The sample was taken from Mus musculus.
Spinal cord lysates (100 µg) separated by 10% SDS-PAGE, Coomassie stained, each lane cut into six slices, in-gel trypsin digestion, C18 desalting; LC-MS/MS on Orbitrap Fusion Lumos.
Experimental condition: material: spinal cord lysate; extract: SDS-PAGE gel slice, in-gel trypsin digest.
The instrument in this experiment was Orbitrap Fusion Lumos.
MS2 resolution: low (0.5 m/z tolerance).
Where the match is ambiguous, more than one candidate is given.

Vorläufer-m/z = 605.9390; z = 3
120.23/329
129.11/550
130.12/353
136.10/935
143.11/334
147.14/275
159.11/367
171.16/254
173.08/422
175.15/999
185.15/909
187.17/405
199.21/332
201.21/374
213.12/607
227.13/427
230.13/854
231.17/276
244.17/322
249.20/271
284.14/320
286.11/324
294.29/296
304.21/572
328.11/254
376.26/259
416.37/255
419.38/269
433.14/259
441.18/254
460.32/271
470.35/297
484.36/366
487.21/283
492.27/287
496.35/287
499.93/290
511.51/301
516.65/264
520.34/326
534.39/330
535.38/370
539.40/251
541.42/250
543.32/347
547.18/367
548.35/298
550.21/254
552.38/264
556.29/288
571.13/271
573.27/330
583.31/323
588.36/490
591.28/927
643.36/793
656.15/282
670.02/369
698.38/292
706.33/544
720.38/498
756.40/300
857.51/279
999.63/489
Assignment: TELVS(ph)ISSSEDEGNLR
Match probability: 0.55
Competing matches: TELVSISS(ph)SEDEGNLR [0.10]; TELVSISSS(ph)EDEGNLR [0.10]; TELVSIS(ph)SSEDEGNLR [0.10]
These differ only in where the modification sits.
From protein: Microtubule-actin cross-linking factor 1, isoforms 1/2/3/4 (Macf1, Q9QXZ0) | Location: 572-587 | Measured neutral mass: 1814.795 Da
What each peak is for the leading candidate: y1 at 175.15, y4-H2O at 441.18, y8^2+ at 460.32, y10^2+ at 547.18, p-H3PO4^3+ at 573.27, y5 at 588.36